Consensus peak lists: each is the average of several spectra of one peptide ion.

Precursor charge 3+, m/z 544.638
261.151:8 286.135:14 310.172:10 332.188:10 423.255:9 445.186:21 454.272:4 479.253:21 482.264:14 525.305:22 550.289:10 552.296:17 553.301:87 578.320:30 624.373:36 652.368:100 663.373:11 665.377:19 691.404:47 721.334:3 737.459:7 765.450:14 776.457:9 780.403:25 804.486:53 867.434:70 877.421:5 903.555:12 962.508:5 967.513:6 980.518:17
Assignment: DRPIAVLSDIEIYK
Reliability: very strong
Other possibilities: -
Chemical formula: C74H122N18O23 | Calculated mass: 1630.8930 Da | Matched intensity: 67% | Residues the ladder does not order: D1-I4, Y13-K14
Marked peaks: 310.172 -> y2 | 423.255 -> y3 | 552.296 -> y4 | 665.377 -> y5 | 780.403 -> y6 | 867.434 -> y7 | 980.518 -> y8 | 482.264 -> b4 | 553.301 -> b5 | 652.368 -> b6 | 765.450 -> b7 | 967.513 -> b9 | 962.508 -> y8-H2O | 454.272 -> a4 | 525.305 -> a5 | 624.373 -> a6 | 737.459 -> a7 | 445.186 -> int(SDIE)

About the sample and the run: Sample origin: Zea mays. Note that fragmentation was by CID.